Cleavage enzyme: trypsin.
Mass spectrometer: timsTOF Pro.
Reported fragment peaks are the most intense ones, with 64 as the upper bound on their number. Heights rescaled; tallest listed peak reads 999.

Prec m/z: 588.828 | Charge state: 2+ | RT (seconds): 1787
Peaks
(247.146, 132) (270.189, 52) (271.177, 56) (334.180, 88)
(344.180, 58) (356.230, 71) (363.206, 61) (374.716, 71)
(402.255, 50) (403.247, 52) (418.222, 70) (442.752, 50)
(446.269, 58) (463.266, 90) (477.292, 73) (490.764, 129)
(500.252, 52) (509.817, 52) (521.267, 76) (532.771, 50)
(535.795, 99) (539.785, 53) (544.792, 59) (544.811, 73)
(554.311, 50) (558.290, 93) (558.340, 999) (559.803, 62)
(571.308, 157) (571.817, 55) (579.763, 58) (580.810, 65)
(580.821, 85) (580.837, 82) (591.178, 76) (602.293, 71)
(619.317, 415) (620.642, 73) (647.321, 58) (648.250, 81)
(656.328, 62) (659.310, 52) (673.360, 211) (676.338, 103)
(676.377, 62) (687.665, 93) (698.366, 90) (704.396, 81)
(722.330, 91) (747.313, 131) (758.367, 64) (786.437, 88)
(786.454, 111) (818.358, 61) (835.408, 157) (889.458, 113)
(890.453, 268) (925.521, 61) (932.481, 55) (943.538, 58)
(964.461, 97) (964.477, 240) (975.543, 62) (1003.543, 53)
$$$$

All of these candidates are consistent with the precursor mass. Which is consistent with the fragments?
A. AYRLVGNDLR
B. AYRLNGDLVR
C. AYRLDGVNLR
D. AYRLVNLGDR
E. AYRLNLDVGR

Answer: C, AYRLDGVNLR.

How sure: firm
Interpreted peaks: 271.177 y2-NH3, 463.266 y8-NH3^2, 544.792 y9-NH3^2, 558.340 y5, 602.293 b5-NH3, 619.317 b5, 656.328 y6-NH3, 659.310 b6-NH3, 673.360 y6, 676.338 b6, 786.454 y7, 889.458 b8, 925.521 y8-NH3